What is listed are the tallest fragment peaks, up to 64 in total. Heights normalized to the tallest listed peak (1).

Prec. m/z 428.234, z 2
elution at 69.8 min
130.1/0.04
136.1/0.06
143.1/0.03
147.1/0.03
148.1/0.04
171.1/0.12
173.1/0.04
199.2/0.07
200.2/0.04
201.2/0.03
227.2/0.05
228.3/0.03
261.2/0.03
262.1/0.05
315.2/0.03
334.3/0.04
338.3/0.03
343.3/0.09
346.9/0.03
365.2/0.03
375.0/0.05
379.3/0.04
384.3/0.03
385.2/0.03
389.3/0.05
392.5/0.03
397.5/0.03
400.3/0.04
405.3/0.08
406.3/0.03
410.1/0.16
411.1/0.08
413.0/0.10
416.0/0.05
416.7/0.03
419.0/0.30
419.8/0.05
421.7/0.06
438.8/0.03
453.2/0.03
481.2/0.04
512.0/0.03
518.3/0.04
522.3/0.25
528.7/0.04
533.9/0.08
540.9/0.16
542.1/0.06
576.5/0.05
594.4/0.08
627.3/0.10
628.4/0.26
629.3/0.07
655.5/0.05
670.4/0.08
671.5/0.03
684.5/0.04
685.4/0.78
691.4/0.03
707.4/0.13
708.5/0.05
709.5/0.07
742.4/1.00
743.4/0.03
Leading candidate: IGYFLDK - 99%
Chemical formula: C42H62N8O11
Theoretical neutral mass: 854.4538 Da
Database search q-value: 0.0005
Protein: Probable N-acetyltransferase YjcK (yjcK, O31633)
Protein positions: 96-102
Protein's organism: Bacillus subtilis
Stretches of unproven order: F4-L5
Assignments:
130.1  y1-17
136.1  Imm-Y
143.1  a2
147.1  y1
171.1  b2
262.1  y2
334.3  b3
343.3  y5^2
419.0  precursor-18^2
522.3  y4
594.4  b5
685.4  y5
691.4  b6-18
709.5  b6
742.4  y6
743.4  y6 13C

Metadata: Sample origin: Bacillus subtilis subsp. subtilis str. 168. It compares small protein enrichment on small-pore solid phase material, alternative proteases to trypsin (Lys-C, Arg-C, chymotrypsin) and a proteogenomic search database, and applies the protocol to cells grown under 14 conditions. Peptides were produced with trypsin as the protease. Tandem mass spectra were obtained by CID. MS2 resolution: low (0.5 m/z tolerance).